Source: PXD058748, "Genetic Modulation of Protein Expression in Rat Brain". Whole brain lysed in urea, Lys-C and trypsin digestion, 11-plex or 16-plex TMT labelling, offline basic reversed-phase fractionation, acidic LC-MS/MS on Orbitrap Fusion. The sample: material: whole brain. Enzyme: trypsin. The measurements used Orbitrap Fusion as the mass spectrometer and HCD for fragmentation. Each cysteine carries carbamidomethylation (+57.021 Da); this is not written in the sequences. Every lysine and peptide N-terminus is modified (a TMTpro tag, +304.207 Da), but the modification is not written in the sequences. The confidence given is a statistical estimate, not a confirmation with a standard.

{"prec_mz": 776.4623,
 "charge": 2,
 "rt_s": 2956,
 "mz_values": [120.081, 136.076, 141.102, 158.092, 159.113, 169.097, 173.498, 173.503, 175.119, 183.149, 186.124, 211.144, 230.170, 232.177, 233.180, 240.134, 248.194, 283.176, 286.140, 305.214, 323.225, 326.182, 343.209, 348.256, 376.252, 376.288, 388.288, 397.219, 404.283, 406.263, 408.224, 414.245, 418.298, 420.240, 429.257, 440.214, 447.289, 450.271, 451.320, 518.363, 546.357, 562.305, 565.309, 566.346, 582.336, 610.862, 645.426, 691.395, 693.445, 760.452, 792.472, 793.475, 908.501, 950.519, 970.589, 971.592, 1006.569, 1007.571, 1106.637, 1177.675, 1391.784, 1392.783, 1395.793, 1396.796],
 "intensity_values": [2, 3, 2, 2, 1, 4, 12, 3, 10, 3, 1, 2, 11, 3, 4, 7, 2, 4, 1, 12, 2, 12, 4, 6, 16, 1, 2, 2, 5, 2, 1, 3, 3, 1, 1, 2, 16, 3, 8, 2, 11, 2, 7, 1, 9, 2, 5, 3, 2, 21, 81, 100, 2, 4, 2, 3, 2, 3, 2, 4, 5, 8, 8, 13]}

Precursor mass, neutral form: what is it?
First m/z − 1.00728, then × 2: 1550.910 Da.

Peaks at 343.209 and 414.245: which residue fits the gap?
The spacing comes out at 71.036. That corresponds to alanine (A), residue mass 71.037.

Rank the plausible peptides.
AAVVDPIPAAPAR (0.99)

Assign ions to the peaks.
175.119 is y1; 343.209 is y3; 414.245 is y4; 582.336 is y6; 792.472 is y8; 1006.569 is y10; 376.252 is b1; 447.289 is b2; 546.357 is b3; 645.426 is b4; 760.452 is b5; 970.589 is b7; 158.092 is y1-17; 326.182 is y3-17; 397.219 is y4-17; 565.309 is y6-17; 348.256 is a1; 518.363 is a3; 141.102 is PA-28 internal; 169.097 is PA internal; 183.149 is PI-28 internal; 211.144 is PI internal; 240.134 is PAA internal; 408.224 is PAAPA internal; 450.271 is PIPAA internal; 305.214 is tag ion; 971.592 is b7 13C

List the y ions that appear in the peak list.
y1, y3, y4, y6, y8 and y10.